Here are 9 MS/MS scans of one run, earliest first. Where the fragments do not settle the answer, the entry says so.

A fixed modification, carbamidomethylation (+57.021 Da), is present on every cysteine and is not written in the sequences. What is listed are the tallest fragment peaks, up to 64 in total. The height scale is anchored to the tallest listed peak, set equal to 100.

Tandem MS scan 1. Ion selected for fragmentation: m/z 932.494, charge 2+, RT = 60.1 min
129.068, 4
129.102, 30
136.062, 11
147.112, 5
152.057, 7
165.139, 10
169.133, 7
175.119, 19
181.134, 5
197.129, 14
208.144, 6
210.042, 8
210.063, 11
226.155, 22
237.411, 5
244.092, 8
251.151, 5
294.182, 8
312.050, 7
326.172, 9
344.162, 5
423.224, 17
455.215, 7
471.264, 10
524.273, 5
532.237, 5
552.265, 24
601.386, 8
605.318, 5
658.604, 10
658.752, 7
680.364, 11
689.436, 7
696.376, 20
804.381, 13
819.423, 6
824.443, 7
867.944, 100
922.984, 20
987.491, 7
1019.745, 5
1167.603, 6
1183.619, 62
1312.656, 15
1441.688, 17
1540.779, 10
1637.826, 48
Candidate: KPPVEEPVYQPQPAQR at M+1
Match probability: 99%
Assigned peaks: int. PV-CO = 169.133; y(1) = 175.119; int. PV = 197.129; b(2)-H2O = 208.144; b(2) = 226.155; int. PPV = 294.182; int. PVE = 326.172; int. PPVE = 423.224; int. PVEE = 455.215; y(4) = 471.264; int. PPVEE = 552.265; b(6) = 680.364; y(6) = 696.376; y(14)++ = 819.423; y(7) = 824.443; y(15)++ = 867.944; prec-H2O++ = 922.984; y(8) = 987.491; b(10) = 1167.603; y(10) = 1183.619; y(11) = 1312.656; y(12) = 1441.688; y(13) = 1540.779; y(14) = 1637.826

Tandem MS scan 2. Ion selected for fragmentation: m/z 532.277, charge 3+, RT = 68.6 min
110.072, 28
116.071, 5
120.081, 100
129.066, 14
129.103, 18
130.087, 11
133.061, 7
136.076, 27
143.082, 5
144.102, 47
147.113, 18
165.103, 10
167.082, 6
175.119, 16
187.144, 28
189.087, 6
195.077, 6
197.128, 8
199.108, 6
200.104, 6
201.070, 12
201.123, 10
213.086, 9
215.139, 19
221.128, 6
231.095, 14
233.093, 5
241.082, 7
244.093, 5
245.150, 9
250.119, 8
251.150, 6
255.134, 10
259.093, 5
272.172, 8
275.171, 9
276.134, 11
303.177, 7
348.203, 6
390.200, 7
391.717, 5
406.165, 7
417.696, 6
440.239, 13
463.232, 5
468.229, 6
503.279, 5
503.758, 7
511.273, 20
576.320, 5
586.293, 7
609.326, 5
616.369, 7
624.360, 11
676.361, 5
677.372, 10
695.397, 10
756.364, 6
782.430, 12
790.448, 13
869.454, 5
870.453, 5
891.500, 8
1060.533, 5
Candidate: AGFTPLHLSAQEGHK at M+2
Match probability: 75%
Lower-ranked matches: another sequence or form, probability 25%
Assigned peaks: imm. H = 110.072; imm. F = 120.081; b(2) = 129.066; y(1)-H2O = 129.103; y(1)-NH3 = 130.087; y(1) = 147.113; b(3) = 276.134; int. PLH = 348.203; y(9)++ = 503.758; y(7) = 756.364; y(8) = 869.454; y(8) isotope = 870.453

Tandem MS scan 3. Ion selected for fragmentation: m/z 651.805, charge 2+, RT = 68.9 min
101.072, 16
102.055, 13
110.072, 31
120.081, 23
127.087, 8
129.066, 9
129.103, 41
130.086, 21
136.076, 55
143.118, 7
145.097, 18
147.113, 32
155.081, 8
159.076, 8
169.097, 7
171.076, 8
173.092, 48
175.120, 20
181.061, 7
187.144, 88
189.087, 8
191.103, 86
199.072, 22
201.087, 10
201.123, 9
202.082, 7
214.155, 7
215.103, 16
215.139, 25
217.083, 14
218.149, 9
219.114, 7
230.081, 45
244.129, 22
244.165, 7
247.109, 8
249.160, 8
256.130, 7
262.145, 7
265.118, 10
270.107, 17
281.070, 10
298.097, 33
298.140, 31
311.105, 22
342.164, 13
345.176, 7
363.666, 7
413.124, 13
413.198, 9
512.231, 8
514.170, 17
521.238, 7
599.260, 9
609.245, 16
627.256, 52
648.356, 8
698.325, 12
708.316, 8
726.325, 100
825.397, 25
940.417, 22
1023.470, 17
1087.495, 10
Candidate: CHDTLVVDTATA
Match probability: 99%
Assigned peaks: imm. H = 110.072; y(2)-H2O = 173.092; int. TL-CO = 187.144; int. DT-CO = 189.087; y(2) = 191.103; int. DT-H2O = 199.072; int. VD = 215.103; int. TL = 215.139; int. DT = 217.083; y(3)-H2O = 244.129; b(2) = 298.097; y(4)-H2O = 345.176; b(6)++ = 363.666; b(3) = 413.124; b(7)++ = 413.198; b(9)-H2O++ = 512.231; b(4) = 514.170; b(9)++ = 521.238; a(5) = 599.260; b(5)-H2O = 609.245; b(5) = 627.256; a(6) = 698.325; b(6)-H2O = 708.316; b(6) = 726.325; b(7) = 825.397; b(8) = 940.417

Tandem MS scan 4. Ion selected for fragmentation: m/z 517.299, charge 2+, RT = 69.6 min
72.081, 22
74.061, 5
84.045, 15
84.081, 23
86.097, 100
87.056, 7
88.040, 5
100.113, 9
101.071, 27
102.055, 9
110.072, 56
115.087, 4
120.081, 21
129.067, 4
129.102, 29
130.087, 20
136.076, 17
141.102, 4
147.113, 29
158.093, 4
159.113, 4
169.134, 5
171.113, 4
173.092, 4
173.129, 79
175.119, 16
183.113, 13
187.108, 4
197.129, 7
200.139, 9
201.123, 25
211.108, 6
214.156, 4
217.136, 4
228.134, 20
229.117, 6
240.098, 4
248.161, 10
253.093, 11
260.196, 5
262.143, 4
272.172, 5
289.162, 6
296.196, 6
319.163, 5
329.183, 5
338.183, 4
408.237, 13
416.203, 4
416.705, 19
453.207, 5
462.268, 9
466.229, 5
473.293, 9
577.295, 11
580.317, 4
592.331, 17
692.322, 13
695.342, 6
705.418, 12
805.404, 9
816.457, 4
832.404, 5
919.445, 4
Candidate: SLQLGSSITK
Match probability: 99%
Assigned peaks: imm. T = 74.061; imm. Q-NH3 = 84.045; imm. K-NH3 = 84.081; imm. L/I = 86.097; imm. Q = 101.071; y(1)-H2O = 129.102; y(1)-NH3 = 130.087; y(1) = 147.113; a(2) = 173.129; b(2)-H2O = 183.113; b(2) = 201.123; y(2) = 248.161; b(3) = 329.183; y(8)-H2O++ = 408.237; y(6) = 592.331; y(7) = 705.418

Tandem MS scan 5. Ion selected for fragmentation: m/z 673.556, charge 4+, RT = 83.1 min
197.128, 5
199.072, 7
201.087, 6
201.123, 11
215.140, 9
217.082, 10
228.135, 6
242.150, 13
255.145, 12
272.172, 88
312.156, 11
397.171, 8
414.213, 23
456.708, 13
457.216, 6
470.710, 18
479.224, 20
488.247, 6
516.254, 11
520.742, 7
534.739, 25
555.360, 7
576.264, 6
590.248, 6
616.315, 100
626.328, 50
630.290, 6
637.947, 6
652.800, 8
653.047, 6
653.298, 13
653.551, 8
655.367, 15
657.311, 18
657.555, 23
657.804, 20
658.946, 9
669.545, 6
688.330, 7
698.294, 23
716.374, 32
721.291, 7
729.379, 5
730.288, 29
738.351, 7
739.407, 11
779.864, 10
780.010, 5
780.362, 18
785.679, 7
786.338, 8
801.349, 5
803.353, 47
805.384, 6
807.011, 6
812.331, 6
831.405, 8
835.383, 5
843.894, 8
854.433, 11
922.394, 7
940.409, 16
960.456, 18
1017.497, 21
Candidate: RTTEEADHQM[Oxidation]EDPFRDPFAEPR at M+1
Match probability: 90%
Assigned peaks: int. EA = 201.087; y(2)-NH3 = 255.145; y(2) = 272.172; b(8)++ = 470.710; b(4) = 488.247; int. DPFR = 516.254; b(9)++ = 534.739; y(10)++ = 616.315; b(16)+++ = 658.946; b(6) = 688.330; y(6) = 716.374; b(12)-H2O++ = 721.291; b(12)++ = 730.288; y(12)++ = 738.351; b(7) = 803.353; b(20)+++ = 807.011; y(7) = 831.405; b(8)-H2O = 922.394; b(8) = 940.409

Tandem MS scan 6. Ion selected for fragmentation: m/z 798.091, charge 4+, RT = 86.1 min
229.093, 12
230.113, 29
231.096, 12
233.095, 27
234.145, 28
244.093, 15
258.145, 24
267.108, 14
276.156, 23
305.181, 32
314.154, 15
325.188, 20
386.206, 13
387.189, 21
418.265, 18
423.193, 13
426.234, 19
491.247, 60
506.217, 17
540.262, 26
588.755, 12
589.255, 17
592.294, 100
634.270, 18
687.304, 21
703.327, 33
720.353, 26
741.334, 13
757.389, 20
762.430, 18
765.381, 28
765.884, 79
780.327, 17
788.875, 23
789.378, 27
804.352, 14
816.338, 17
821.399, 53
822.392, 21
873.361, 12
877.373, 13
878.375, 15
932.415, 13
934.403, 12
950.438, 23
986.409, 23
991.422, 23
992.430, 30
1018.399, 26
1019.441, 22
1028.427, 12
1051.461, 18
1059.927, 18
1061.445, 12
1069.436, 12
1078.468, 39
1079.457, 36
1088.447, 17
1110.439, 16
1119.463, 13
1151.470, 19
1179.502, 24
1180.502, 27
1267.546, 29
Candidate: MTVAHM[Oxidation]WYDETIHECDTTETQTSQEK at M+2
Match probability: 85%
Lower-ranked matches: MTVAHMW[Oxidation]YDETIHECDTTETQTSQEK at M+2, probability 10%
Assigned peaks, taking the likeliest candidate: int. TQ = 230.113; int. ET = 231.096; b(2) = 233.095; y(2)-H2O = 258.145; int. HE = 267.108; y(2) = 276.156; b(3)-H2O = 314.154; y(3)-H2O = 386.206; y(3)-NH3 = 387.189; y(4) = 491.247; b(5) = 540.262; y(5) = 592.294; b(6) = 687.304; y(6)-NH3 = 703.327; y(6) = 720.353; b(13)++ = 816.338; y(7) = 821.399; b(7) = 873.361; y(8)-H2O = 932.415; y(8) = 950.438; b(16)++ = 1018.399; y(25)+++ = 1019.441; b(17)-H2O++ = 1059.927; b(18)-H2O++ = 1110.439; b(18)++ = 1119.463; b(9) = 1151.470; y(11) = 1267.546

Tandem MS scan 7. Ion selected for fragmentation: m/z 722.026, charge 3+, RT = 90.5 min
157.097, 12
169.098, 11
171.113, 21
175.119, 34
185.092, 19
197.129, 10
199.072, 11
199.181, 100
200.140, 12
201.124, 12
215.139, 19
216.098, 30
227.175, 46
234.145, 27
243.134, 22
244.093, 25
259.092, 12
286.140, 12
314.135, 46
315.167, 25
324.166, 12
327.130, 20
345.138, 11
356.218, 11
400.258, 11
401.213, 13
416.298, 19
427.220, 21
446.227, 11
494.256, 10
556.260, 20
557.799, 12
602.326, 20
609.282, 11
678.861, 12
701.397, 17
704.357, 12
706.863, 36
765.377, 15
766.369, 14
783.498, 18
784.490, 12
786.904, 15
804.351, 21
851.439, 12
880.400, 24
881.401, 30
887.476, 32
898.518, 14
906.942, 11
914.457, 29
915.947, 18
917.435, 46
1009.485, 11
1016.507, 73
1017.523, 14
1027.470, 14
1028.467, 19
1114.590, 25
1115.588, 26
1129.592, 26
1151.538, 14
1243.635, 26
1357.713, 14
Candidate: no reliable match

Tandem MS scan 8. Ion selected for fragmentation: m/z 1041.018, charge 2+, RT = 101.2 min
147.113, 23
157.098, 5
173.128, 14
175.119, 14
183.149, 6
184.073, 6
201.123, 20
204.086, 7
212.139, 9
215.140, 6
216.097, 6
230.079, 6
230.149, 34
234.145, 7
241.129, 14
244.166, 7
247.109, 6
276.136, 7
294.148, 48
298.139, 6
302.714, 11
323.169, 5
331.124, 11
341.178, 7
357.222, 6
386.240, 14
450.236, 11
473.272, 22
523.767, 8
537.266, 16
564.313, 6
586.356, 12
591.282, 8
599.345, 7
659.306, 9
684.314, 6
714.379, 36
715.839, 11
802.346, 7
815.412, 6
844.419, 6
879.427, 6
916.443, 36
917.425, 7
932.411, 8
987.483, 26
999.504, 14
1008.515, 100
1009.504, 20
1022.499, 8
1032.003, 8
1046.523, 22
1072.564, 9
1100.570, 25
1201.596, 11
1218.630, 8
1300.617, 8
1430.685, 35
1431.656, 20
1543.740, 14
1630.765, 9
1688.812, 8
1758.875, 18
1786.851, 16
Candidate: TRVLEDSDALTNDLSGVM[Oxidation]K at M+1
Match probability: 99%
Assigned peaks: y(1) = 147.113; int. GV = 157.098; int. LS-CO = 173.128; int. LS = 201.123; int. LT = 215.140; int. TN = 216.097; y(2)-CH4SO = 230.149; b(2)-NH3 = 241.129; int. VM[Oxidation] = 247.109; y(2)-H2O = 276.136; y(2) = 294.148; int. TND = 331.124; b(3) = 357.222; y(4)-CH4SO = 386.240; y(4) = 450.236; y(5)-CH4SO = 473.272; y(5) = 537.266; y(6)-CH4SO = 586.356; b(5) = 599.345; b(6) = 714.379; b(13)++ = 715.839; b(16)++ = 844.419; y(8) = 879.427; b(8) = 916.443; b(9) = 987.483; prec-CH4SO++ = 1008.515; prec-NH3++ = 1032.003; a(10) = 1072.564; b(10) = 1100.570; b(11) = 1201.596; b(13) = 1430.685; b(14) = 1543.740; b(15) = 1630.765; a(17) = 1758.875; b(17) = 1786.851

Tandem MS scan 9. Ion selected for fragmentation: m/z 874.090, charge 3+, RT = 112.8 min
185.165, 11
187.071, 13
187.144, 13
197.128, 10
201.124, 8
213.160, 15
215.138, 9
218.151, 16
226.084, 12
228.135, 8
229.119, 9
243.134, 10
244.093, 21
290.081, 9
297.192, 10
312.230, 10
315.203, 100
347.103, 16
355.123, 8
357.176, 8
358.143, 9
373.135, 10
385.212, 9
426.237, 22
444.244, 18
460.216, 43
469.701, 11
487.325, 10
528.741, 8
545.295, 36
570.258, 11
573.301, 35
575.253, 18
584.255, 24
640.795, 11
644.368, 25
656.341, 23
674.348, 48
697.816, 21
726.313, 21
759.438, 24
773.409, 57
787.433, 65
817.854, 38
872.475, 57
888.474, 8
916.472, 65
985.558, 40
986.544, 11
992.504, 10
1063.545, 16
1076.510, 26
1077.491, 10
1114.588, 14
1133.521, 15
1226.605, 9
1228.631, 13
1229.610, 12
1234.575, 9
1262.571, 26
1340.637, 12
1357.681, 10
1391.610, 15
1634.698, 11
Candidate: RSTDITIECGEENELVEVTEPAK at M+1
Match probability: 99%
Assigned peaks: int. LV-CO = 185.165; int. GE = 187.071; int. IT-CO = 187.144; int. IT-H2O = 197.128; y(2)-NH3 = 201.124; int. LV = 213.160; int. IT = 215.138; y(2) = 218.151; int. EN-H2O = 226.084; int. DI = 229.119; int. IE = 243.134; int. EN = 244.093; int. EC = 290.081; y(3)-H2O = 297.192; y(3) = 315.203; int. ECG = 347.103; int. EEN-H2O = 355.123; int. NEL = 357.176; int. EEN = 373.135; b(7)-H2O++ = 385.212; y(4)-H2O = 426.237; y(4) = 444.244; b(4) = 460.216; y(5) = 545.295; b(5) = 573.301; y(6) = 644.368; b(6)-H2O = 656.341; b(6) = 674.348; a(7) = 759.438; y(7) = 773.409; b(7) = 787.433; b(14)++ = 817.854; y(8) = 872.475; a(8) = 888.474; b(8) = 916.472; y(9) = 985.558; b(9) = 1076.510; y(10) = 1114.588; b(10) = 1133.521; y(11) = 1228.631; a(11) = 1234.575; b(11) = 1262.571; y(12) = 1357.681; b(12) = 1391.610; b(14) = 1634.698

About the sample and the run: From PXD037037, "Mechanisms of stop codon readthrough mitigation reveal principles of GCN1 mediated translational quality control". Species in the dataset: Caenorhabditis elegans and Homo sapiens. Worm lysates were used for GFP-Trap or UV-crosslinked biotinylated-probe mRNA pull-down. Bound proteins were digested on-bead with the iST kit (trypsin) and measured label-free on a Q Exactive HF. The digest was prepared with trypsin. Instrument: Q Exactive HF; fragmentation: HCD.